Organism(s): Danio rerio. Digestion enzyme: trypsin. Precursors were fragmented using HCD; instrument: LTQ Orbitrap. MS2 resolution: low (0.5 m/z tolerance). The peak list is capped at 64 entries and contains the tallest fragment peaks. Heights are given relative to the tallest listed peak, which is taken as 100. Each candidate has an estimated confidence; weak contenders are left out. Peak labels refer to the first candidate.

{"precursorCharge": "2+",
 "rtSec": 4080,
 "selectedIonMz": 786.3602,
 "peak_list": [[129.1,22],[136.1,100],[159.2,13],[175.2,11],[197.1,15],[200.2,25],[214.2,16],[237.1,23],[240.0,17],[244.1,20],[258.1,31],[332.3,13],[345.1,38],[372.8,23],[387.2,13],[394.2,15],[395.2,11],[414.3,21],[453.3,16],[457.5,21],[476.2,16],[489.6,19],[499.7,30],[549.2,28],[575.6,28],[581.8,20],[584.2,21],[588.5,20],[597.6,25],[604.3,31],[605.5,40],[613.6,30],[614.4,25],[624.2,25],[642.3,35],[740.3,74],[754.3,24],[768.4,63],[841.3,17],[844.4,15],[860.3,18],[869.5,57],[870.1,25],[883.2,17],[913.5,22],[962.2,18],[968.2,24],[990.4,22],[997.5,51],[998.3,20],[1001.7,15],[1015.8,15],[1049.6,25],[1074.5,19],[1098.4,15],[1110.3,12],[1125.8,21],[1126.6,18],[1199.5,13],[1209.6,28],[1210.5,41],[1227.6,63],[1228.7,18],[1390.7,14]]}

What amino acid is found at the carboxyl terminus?
It is tyrosine (Y).

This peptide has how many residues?
Its length is 13 residues.

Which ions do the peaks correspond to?
y2: 345.1
b2: 244.1
b7: 740.3
b8: 869.5
b9: 997.5
b9^2: 499.7
b11: 1227.6
b12: 1390.7
b6-NH3: 624.2
b11-H2O: 1209.6
b11-NH3: 1210.5
a1: 129.1
imm Y: 136.1
imm W: 159.2
b9 M+1: 998.3
b11 M+1: 1228.7

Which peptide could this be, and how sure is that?
RSPGGWVEQETYY
ID confidence: high, 99%

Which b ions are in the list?
b2, b7, b8, b9, b11 and b12.

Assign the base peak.
For m/z 136.1, the assignment is imm Y: the immonium ion of tyrosine.